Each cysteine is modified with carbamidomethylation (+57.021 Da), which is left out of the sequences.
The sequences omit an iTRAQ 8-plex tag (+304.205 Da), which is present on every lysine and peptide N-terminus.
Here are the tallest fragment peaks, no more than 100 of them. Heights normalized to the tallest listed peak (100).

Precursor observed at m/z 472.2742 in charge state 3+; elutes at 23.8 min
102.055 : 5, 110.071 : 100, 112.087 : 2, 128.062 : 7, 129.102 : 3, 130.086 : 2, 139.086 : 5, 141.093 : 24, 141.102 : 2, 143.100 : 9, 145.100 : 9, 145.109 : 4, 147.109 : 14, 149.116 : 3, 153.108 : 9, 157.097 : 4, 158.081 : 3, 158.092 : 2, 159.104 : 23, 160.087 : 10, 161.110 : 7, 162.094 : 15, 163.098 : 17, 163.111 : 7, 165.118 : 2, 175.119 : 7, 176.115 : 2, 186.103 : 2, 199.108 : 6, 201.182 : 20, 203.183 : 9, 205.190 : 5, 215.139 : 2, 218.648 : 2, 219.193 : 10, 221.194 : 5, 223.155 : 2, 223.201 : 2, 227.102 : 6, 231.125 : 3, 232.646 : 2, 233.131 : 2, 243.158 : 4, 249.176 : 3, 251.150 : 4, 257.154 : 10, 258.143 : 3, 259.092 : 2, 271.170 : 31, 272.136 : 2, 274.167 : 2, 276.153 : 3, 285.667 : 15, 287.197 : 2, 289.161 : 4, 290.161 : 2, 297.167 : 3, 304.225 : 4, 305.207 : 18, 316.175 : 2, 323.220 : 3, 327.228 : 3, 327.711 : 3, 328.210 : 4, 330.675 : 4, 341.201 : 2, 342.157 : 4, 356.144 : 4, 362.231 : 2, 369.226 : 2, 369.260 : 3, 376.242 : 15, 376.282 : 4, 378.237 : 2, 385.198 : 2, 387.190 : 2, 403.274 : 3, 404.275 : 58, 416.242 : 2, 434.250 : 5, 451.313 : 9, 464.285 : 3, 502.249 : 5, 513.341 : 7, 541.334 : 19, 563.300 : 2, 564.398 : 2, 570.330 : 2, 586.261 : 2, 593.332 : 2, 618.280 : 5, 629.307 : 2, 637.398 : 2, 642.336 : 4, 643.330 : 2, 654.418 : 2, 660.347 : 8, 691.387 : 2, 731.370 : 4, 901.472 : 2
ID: VHLMVAVEGR (60%); or none of these (40%)
Marked peaks: immonium E at 102.055 | immonium H at 110.071 | immonium R-17 at 112.087 | y1-17 at 158.092 | y1 at 175.119 | b2^2 at 271.170 | whole tag at 305.207 | b3^2 at 327.711 | a1 at 376.282 | b1 at 404.275 | a2 at 513.341 | b2 at 541.334 | b3 at 654.418

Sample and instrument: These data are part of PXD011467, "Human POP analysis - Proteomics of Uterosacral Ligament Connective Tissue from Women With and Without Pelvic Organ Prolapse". Source species: Homo sapiens. Sample details: material: uterosacral ligament connective tissue. Digestion: trypsin. Instrument of acquisition: Q Exactive.